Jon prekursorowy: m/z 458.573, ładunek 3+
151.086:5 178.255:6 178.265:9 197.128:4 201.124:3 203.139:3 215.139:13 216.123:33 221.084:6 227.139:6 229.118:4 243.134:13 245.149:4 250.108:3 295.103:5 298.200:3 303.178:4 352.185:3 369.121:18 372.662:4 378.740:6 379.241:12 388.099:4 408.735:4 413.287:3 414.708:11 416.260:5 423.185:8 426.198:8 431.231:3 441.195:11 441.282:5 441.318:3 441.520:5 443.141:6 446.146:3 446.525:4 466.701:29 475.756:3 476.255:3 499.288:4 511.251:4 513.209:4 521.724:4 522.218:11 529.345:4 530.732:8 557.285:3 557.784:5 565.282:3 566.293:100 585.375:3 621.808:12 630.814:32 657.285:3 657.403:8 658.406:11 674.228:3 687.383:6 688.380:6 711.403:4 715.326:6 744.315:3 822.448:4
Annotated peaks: 688.380 y5 | 566.293 y9^2+ | 630.814 y10^2+ | 243.134 b2 | 557.285 y9-18^2+ | 557.784 y9-17^2+ | 621.808 y10-18^2+ | 215.139 a2
Candidate: LEDQLSHLKQY - 0.90
Elemental formula: C61H96N16O20 | Monoisotopic mass: 1372.6987 Da | Matched intensity: 34% | Cleavages seen: 3 of 10 | Taxon: Homo sapiens | Residues whose order the peaks leave open: D3-S6, H7-Y11

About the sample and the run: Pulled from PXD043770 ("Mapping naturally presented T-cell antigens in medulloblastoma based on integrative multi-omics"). The sample material stems from Homo sapiens. Experimental condition: material: brain tumor tissue; clinical group: medulloblastoma; extract: HLA class I immunoprecipitation (W6/32). Protease treatment was omitted before the peptides were measured. Data were collected with CID fragmentation on Orbitrap Fusion Lumos.